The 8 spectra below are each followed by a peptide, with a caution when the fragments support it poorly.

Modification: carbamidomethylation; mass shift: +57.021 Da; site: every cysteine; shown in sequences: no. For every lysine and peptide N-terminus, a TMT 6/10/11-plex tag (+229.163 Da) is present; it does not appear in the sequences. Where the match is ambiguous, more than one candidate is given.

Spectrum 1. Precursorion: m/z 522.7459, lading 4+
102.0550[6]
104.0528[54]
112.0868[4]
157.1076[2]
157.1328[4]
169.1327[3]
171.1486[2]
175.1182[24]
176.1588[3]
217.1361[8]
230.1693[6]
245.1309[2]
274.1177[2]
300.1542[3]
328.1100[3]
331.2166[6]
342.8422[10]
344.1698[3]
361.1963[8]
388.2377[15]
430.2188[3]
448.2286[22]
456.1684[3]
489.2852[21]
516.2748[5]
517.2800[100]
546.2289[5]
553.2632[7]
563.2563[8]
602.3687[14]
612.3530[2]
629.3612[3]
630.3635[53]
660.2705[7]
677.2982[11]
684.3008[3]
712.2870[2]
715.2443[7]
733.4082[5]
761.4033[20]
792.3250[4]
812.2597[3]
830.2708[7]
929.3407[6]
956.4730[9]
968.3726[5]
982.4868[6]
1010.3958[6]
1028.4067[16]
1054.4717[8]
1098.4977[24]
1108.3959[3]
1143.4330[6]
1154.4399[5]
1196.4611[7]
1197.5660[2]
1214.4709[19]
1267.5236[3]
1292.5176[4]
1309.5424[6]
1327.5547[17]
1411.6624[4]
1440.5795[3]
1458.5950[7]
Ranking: {"TGELMLADVVDNDSWR + a potassium ion in place of a proton (+37.956 Da) (site open)": 0.90}
Annotation:
175.1182 y1 +R
361.1963 y2 +W
448.2286 y3 +S
563.2563 y4 +D
677.2982 y5 +N
830.2708 y6 +D[Cation:K]
929.3407 y7 +V
1028.4067 y8 +V
1143.4330 y9 +D
1214.4709 y10 +A
1327.5547 y11 +L
1458.5950 y12 +M
331.2166 b1 +T
388.2377 b2 +G
517.2800 b3 +E
630.3635 b4 +L
761.4033 b5 +M
1411.6624 b11
157.1076 y1-H2O
344.1698 y2-NH3
430.2188 y3-H2O
546.2289 y4-NH3
660.2705 y5-NH3
812.2597 y6-H2O
456.1684 y7-H2O^2+
1010.3958 y8-H2O
1196.4611 y10-H2O
1309.5424 y11-H2O
1440.5795 y12-H2O
612.3530 b4-H2O
489.2852 a3
602.3687 a4
733.4082 a5
217.1361 int. LM-CO
245.1309 int. LM
274.1177 int. SW
300.1542 int. GEL
102.0550 imm(E)
104.0528 imm(M)
112.0868 imm(R-NH3)
230.1693 tag ion

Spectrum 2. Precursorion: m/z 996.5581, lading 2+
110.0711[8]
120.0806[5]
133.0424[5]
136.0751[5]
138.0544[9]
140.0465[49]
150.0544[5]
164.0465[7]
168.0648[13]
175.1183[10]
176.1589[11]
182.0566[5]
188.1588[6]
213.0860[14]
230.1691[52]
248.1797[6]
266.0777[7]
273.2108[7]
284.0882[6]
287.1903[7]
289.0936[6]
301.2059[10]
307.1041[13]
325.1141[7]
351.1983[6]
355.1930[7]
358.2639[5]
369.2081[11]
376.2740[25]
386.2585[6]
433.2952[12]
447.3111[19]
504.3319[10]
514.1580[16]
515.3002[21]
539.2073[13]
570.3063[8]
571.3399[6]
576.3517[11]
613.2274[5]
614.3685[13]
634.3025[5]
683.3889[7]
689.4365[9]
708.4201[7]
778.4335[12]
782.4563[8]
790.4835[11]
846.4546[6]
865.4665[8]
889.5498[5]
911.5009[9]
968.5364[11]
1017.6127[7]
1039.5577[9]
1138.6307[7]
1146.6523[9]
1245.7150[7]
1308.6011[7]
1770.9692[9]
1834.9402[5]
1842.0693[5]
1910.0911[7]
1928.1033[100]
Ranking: {"AM[Oxidation]GELVEQVTIEAK": 0.99}
Elemental formula: C81[13C]8H152N18[15N]2O28S
Calculated mass: 1991.1015 Da
Bond coverage: 11 of 13
Annotation:
376.2740 y1 +K
447.3111 y2 +A
576.3517 y3 +E
689.4365 y4 +I
790.4835 y5 +T
889.5498 y6 +V
1017.6127 y7 +Q
1146.6523 y8 +E
1245.7150 y9 +V
301.2059 b1 +A
634.3025 b4 +M[Oxidation]GE
846.4546 b6 +LV
358.2639 y1-H2O
570.3063 b4-CH4SO
683.3889 b5-CH4SO
782.4563 b6-CH4SO
911.5009 b7-CH4SO
1039.5577 b8-CH4SO
1138.6307 b9-CH4SO
273.2108 a1
230.1691 tag ion

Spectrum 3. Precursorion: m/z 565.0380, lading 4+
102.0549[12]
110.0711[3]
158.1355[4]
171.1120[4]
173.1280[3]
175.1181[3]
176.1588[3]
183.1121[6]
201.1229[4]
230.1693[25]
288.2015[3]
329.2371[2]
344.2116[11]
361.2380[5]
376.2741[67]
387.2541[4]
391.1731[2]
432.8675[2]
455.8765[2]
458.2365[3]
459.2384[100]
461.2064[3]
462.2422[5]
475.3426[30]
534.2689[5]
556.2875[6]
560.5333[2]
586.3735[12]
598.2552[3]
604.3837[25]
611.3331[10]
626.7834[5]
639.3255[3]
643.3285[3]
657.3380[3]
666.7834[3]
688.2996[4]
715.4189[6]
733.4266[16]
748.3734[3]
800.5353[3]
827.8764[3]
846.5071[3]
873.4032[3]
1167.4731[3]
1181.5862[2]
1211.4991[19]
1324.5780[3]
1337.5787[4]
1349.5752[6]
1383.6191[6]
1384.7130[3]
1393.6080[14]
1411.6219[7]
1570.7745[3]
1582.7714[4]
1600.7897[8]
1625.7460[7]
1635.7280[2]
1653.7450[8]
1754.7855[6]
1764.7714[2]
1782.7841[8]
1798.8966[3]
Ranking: no confident match

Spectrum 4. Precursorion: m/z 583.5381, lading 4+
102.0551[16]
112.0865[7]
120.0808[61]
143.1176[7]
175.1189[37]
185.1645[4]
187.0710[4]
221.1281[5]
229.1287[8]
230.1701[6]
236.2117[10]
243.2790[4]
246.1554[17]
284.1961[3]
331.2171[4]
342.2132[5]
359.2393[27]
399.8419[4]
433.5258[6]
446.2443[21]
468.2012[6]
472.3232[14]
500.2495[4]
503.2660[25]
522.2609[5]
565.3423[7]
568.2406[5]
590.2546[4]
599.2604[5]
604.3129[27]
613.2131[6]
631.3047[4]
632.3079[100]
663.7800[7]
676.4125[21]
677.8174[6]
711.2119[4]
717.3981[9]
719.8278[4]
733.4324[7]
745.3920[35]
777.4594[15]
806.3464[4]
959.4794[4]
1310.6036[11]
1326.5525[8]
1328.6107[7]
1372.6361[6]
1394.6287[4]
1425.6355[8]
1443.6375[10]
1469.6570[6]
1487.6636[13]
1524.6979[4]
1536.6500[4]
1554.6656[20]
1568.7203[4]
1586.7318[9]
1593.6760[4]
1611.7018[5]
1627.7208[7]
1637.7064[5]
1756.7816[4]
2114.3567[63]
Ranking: {"TDGELVDAEELDTFGLLAR and a potassium ion in place of a proton (+37.956 Da), position not fixed by the fragments": 0.90}
Annotation:
175.1189 y1 +R
246.1554 y2 +A
359.2393 y3 +L
472.3232 y4 +L
676.4125 y6 +FG
777.4594 y7 +T
1372.6361 y12
1487.6636 y13 +D
1586.7318 y14 +V
331.2171 b1 +T
446.2443 b2 +D
503.2660 b3 +G
632.3079 b4 +E
745.3920 b5 +L
959.4794 b7 +VD
1326.5525 b10 +AE[Cation:K]E
1554.6656 b12 +LD
229.1287 y2-NH3
342.2132 y3-NH3
677.8174 y12-H2O^2+
1469.6570 y13-H2O
1568.7203 y14-H2O
1536.6500 b12-H2O
1637.7064 b13-H2O
604.3129 a4
717.3981 a5
187.0710 int. GE
284.1961 int. GLL
102.0551 imm(E)
112.0865 imm(R-NH3)
120.0808 imm(F)
230.1701 tag ion

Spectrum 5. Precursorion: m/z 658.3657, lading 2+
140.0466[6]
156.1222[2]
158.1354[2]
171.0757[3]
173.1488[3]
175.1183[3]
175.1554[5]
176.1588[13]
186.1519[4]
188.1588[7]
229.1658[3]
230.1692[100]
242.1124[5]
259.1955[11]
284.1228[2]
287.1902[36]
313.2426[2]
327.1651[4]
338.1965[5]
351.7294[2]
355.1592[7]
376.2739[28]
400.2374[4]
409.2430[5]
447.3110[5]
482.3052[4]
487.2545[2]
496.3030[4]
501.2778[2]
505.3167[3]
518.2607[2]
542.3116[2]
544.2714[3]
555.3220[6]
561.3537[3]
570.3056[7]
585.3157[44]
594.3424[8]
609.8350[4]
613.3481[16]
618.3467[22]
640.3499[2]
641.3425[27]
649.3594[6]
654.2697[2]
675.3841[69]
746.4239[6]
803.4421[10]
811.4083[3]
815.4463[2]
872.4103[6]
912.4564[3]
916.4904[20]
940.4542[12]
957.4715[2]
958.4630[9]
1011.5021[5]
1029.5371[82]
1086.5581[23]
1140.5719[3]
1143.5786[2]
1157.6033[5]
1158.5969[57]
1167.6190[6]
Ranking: {"GP[Oxidation]P[Oxidation]GAP[Oxidation]GEK": 0.75, "something unlisted": 0.25}
Annotation:
376.2739 y1 +K
505.3167 y2 +E
675.3841 y4 +P[Oxidation]G
338.1965 y4^2+
746.4239 y5 +A
803.4421 y6 +G
916.4904 y7 +P[Oxidation]
1029.5371 y8 +P[Oxidation]
287.1902 b1 +G
400.2374 b2 +P[Oxidation]
570.3056 b4 +P[Oxidation]G
641.3425 b5 +A
811.4083 b7 +P[Oxidation]G
940.4542 b8 +E
259.1955 a1
542.3116 a4
613.3481 a5
912.4564 a8
649.3594 prec-H2O^2+
171.0757 int. P[Oxidation]G
242.1124 int. P[Oxidation]GA
284.1228 int. P[Oxidation]P[Oxidation]G
355.1592 int. P[Oxidation]P[Oxidation]GA
230.1692 tag ion

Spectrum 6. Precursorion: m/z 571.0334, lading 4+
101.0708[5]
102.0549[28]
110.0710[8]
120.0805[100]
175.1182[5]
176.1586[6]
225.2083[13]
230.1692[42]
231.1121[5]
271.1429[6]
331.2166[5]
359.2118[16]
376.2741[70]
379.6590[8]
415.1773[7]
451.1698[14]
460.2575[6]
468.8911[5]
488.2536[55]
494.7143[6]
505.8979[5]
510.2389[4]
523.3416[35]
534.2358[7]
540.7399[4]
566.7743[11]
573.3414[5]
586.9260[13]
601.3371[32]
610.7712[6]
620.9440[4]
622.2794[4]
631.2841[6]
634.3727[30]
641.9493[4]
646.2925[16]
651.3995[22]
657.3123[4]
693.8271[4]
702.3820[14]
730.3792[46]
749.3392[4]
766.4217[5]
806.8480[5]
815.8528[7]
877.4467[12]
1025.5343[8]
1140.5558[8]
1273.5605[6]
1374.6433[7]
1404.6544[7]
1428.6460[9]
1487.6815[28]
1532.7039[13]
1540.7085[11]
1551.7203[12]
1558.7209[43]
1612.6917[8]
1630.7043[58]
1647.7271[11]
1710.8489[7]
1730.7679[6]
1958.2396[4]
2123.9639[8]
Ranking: no reliable match

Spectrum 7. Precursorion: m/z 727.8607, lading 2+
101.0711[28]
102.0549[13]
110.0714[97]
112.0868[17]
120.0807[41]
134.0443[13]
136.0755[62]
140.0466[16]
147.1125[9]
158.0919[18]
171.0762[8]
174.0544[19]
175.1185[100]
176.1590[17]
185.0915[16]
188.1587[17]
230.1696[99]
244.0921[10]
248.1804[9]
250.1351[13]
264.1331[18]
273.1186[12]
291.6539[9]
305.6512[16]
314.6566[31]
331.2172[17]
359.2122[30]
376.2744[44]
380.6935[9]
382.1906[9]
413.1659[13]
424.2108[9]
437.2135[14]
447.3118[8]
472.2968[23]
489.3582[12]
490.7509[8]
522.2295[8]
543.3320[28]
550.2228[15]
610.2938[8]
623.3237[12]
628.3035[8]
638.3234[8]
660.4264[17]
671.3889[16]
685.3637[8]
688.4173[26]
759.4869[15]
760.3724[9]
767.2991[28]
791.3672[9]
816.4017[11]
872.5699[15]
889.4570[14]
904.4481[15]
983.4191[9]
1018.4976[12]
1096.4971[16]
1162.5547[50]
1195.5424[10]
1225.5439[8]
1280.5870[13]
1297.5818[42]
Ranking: {"ELAQW[Dioxidation]EFDR": 0.90}
Elemental formula: C62[13C]4H96N15[15N]O21
Calculated mass: 1453.7040 Da
Bond coverage: 7 of 8
Annotation:
175.1185 y1 +R
437.2135 y3 +FD
983.4191 y7
1096.4971 y8 +L
359.2122 b1 +E
472.2968 b2 +L
543.3320 b3 +A
671.3889 b4 +Q
889.4570 b5 +W[Dioxidation]
1018.4976 b6 +E
1280.5870 b8 +FD
158.0919 y1-NH3
273.1186 y2-NH3
767.2991 y5-NH3
331.2172 a1
101.0711 imm(Q)
102.0549 imm(E)
112.0868 imm(R-NH3)
120.0807 imm(F)
230.1696 tag ion

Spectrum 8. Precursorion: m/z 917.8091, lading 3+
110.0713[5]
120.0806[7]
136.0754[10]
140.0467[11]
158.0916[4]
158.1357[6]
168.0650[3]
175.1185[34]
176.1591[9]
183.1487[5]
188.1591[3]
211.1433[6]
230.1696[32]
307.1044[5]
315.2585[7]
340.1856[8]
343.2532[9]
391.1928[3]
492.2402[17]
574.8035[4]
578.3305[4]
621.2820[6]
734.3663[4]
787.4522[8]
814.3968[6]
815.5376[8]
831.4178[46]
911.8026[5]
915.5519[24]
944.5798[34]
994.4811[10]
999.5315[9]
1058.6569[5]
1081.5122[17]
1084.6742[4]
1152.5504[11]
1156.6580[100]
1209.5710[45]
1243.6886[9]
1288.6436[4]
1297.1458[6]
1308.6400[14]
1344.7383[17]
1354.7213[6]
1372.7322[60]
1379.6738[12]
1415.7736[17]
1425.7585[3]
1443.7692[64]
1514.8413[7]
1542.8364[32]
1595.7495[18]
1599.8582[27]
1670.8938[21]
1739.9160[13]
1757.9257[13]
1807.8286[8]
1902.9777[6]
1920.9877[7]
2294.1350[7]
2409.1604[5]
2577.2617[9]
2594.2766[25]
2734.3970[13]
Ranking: {"IDKEPDSEAVGASYPLETSER": 0.75, "something unlisted": 0.25}
Annotation:
175.1185 y1 +R
391.1928 y3 +SE
492.2402 y4 +T
621.2820 y5 +E
734.3663 y6 +L
831.4178 y7 +P
994.4811 y8 +Y
1081.5122 y9 +S
1152.5504 y10 +A
1209.5710 y11 +G
1308.6400 y12 +V
1379.6738 y13 +A
1595.7495 y15 +SE
1807.8286 y17 +PD
2294.1350 y19 +KE
2409.1604 y20 +D
343.2532 b1 +I
815.5376 b3 +DK
944.5798 b4 +E
1156.6580 b6 +PD
1243.6886 b7 +S
1372.7322 b8 +E
1443.7692 b9 +A
1542.8364 b10 +V
1599.8582 b11 +G
1670.8938 b12 +A
1757.9257 b13 +S
1920.9877 b14 +Y
158.0916 y1-NH3
814.3968 y7-NH3
1354.7213 b8-H2O
1425.7585 b9-H2O
1739.9160 b13-H2O
1902.9777 b14-H2O
315.2585 a1
1344.7383 a8
1415.7736 a9
1514.8413 a10
911.8026 prec-H2O^3+
183.1487 int. PL-CO
211.1433 int. PL
340.1856 int. PLE
136.0754 imm(Y)
230.1696 tag ion

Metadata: The sample originates from Nematostella vectensis. The protease here was trypsin. The data come from Q Exactive.